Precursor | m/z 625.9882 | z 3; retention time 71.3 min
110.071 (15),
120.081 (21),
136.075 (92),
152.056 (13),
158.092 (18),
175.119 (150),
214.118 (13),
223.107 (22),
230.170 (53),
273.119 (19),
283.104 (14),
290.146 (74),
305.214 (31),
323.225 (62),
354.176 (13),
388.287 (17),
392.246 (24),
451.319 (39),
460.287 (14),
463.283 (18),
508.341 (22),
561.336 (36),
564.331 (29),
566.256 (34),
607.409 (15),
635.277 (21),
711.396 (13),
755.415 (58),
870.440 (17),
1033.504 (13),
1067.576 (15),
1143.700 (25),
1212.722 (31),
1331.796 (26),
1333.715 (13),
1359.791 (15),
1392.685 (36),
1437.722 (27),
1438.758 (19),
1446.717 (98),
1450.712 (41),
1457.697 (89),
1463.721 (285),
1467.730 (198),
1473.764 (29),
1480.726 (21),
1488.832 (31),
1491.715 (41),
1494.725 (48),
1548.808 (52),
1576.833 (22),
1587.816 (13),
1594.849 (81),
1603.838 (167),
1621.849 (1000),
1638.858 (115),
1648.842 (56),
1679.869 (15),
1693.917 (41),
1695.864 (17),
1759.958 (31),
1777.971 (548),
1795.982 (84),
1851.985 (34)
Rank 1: [+304.2071]-SATFK[+304.2071]S[+79.9663]FEDR (very strong, 99%)
Theoretical neutral mass: 1874.9425 Da
Matched intensity: 13%
Bond coverage: 8 of 9
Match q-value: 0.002
Protein: Tumor protein D54 (Tpd52l2, Q9CYZ2)
Protein positions: 175-184
Peptide ends: one end was not made by the enzyme
Annotation: 120.081 -> immonium F | 158.092 -> y1-NH3 | 175.119 -> y1 | 273.119 -> y2-NH3 | 290.146 -> y2 | 305.214 -> whole tag | 392.246 -> b1 | 463.283 -> b2 | 564.331 -> b3 | 566.256 -> y4 | 635.277 -> y5-H3PO4 | 711.396 -> b4 | 1067.576 -> y6-H3PO4 | 1143.700 -> b5 | 1212.722 -> b6-H3PO4 | 1359.791 -> b7-H3PO4 | 1488.832 -> b8-H3PO4

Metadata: Origin (species): Mus musculus. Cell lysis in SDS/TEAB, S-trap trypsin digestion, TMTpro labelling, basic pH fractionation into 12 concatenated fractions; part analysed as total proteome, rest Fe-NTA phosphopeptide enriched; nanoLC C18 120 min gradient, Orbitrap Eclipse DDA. Sample conditions: material: chondrocytes; extract: phosphopeptide enriched (Fe-NTA); fraction: 01. The digestion used trypsin.